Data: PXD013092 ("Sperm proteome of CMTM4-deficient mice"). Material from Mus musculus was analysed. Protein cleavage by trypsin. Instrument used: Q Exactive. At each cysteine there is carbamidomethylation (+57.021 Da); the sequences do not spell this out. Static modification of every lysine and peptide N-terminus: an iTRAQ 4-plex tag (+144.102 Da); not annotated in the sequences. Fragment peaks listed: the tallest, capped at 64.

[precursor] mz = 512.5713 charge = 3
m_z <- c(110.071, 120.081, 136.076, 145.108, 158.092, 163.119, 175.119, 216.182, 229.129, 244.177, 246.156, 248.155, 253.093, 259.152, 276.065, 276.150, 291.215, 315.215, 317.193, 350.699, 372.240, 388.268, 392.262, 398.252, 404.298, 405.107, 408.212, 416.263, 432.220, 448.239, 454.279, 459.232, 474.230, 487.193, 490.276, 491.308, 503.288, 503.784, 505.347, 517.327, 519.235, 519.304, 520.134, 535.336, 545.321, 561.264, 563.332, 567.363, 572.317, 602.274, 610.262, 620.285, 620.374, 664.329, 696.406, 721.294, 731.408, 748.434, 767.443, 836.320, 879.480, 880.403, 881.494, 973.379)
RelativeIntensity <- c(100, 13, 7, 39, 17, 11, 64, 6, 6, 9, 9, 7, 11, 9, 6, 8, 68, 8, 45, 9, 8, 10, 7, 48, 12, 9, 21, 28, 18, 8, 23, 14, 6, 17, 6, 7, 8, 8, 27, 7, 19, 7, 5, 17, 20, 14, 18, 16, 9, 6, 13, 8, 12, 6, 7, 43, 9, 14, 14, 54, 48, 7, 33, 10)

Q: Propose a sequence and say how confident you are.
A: {"VATFHDCEDAAR": 0.99}

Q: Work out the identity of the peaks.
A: 110.07 imm(H); 120.08 imm(F); 145.11 tag ion; 158.09 y1-NH3+; 175.12 y1+; 216.18 a1+; 229.13 y2-NH3+; 244.18 b1+; 246.16 y2+; 253.09 internal HD; 276.07 internal DC; 315.22 b2+; 317.19 y3+; 350.70 b5++; 388.27 a3+; 398.25 b3-H2O+; 405.11 internal DCE; 408.21 b6++; 416.26 b3+; 432.22 y4+; 487.19 y8++; 520.13 internal DCED; 535.34 a4+; 545.32 b4-H2O+; 561.26 y5+; 563.33 b4+; 610.26 b9++; 721.29 y6+; 836.32 y7+; 973.38 y8+